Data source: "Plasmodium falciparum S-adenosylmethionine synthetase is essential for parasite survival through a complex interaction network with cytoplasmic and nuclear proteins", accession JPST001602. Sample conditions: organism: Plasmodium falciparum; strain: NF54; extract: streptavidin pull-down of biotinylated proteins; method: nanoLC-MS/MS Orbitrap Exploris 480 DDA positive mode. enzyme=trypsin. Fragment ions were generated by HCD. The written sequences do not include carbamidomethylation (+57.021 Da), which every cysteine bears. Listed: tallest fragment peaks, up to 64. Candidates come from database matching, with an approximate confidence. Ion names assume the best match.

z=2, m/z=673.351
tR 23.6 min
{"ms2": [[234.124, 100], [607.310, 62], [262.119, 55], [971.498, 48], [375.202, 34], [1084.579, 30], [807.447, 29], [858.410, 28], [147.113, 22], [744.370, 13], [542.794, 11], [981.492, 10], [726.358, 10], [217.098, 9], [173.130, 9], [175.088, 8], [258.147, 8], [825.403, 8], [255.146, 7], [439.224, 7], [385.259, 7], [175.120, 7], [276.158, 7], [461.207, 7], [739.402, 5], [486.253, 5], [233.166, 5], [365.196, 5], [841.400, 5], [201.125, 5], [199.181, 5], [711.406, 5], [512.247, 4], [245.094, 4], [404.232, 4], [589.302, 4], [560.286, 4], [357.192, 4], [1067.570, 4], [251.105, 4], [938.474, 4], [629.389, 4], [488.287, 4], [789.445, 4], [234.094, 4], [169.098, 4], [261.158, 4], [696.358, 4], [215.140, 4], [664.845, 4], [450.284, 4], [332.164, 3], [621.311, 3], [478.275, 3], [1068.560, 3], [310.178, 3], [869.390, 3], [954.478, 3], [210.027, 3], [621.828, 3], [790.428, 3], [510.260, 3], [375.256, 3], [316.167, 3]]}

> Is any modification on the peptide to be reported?
No modification to report.

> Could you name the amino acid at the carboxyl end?
Lysine, K.

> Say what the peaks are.
147.113 y1+ +K, 276.158 y2+ +E, 439.224 y3+ +Y, 510.260 y4+ +A, 607.310 y5+ +P, 744.370 y6+ +H, 858.410 y7+ +N, 971.498 y8+ +L, 486.253 y8++, 1084.579 y9+ +I, 542.794 y9++, 262.119 b2+ +NF, 375.202 b3+ +I, 488.287 b4+ +L, 258.147 y2-H2O+, 589.302 y5-H2O+, 726.358 y6-H2O+, 954.478 y8-NH3+, 245.094 b2-NH3+, 357.192 b3-H2O+, 234.124 a2+, 169.098 internal-PA, 233.166 internal-FI-CO, 261.158 internal-FI, 332.164 internal-PAY, 365.196 internal-LNH, 461.207 internal-PAYE, 478.275 internal-ILNH

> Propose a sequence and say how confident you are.
1) NFILNHPAYEK: very strong

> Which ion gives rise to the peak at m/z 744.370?
For m/z 744.370, the assignment is y6+: the last 6 residues (HPAYEK), charge 1+.

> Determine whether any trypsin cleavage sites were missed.
Missed sites: 0.

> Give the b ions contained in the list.
b2, b3 and b4.